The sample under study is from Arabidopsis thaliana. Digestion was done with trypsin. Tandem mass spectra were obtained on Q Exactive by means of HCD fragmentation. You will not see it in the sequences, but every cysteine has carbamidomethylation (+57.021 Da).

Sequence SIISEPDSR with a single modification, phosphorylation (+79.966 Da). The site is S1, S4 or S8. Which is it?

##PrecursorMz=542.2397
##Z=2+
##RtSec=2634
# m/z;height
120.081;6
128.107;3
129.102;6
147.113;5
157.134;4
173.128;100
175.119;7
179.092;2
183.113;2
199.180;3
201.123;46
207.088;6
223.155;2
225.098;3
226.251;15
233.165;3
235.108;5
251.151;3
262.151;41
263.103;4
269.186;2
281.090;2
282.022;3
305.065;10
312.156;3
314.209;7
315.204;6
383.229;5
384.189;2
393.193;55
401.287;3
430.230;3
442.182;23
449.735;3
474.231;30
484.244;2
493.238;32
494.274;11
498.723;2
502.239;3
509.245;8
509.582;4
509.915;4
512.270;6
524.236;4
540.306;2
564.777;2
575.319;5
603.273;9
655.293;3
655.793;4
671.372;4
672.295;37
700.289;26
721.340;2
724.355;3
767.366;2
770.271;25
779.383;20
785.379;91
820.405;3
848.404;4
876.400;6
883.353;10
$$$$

The observation of b2 at 201.123, y7^2 at 442.182 and y6 at 770.271 is consistent with S4 and inconsistent with S1. The modification must be on S4, not on S8, to fit y2 at 262.151, y4 at 474.231 and y5 at 603.273. SIIS[Phospho]EPDSR, modified at S4.

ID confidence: near certain, 99%
Matched peaks:
  173.128 a2
  175.119 y1
  183.113 b2-H2O
  201.123 b2
  262.151 y2
  281.090 internal IS[Phospho]
  314.209 b3
  383.229 b4-H3PO4
  393.193 y7-H3PO4^2
  442.182 y7^2
  449.735 y8-H3PO4^2
  474.231 y4
  498.723 y8^2
  512.270 b5-H3PO4
  603.273 y5
  672.295 y6-H3PO4
  724.355 b7-H3PO4
  770.271 y6
  785.379 y7-H3PO4
  883.353 y7